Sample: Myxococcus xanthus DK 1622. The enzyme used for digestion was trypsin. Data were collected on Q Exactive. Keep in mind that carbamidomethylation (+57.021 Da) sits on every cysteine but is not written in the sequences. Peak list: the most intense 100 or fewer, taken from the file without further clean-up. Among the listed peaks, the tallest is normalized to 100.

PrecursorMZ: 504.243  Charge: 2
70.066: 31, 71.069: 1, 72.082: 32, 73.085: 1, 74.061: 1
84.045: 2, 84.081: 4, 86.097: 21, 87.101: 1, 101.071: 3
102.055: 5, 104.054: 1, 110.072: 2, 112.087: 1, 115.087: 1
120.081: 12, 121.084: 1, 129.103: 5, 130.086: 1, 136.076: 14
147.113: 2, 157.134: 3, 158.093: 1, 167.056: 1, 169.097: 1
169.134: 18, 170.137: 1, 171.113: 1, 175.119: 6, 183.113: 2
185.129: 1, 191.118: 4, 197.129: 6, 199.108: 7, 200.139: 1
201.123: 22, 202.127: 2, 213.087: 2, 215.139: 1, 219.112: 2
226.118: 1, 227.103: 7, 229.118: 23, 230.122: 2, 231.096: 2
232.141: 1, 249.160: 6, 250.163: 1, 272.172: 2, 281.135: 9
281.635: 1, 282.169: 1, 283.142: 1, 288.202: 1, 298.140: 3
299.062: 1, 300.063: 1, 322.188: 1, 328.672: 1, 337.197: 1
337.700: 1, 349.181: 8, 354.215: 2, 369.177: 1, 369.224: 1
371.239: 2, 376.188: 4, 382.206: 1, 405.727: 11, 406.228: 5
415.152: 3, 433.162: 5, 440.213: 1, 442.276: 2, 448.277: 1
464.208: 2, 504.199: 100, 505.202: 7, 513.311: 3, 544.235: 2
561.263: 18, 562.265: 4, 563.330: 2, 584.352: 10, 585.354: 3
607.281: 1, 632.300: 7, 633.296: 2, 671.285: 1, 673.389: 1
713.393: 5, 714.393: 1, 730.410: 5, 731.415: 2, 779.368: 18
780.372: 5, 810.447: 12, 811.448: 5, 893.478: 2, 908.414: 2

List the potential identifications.
VEFAPDSSR, probability 0.99

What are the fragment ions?
175.119 y1, 349.181 y3, 464.208 y4, 561.263 y5, 281.135 y5 2+, 632.300 y6, 779.368 y7, 908.414 y8, 229.118 b2, 376.188 b3, 158.093 y1-NH3, 544.235 y5-NH3, 201.123 a2, 169.097 int(AP), 191.118 int(FA-CO), 213.087 int(PD), 219.112 int(FA), 70.066 Imm-P, 72.082 Imm-V, 84.045 Imm-E-H2O, 102.055 Imm-E, 112.087 Imm-R-NH3, 120.081 Imm-F, 71.069 Imm-P isotope, 73.085 Imm-V isotope, 121.084 Imm-F isotope, 202.127 a2 isotope, 230.122 b2 isotope, 281.635 y5 2+ isotope, 562.265 y5 isotope, 780.372 y7 isotope
Probably co-isolated: IYGPQVTTK (2+, m/z 503.78): 147.113 y1, 448.277 y4, 673.389 y6, 730.410 y7, 893.478 y8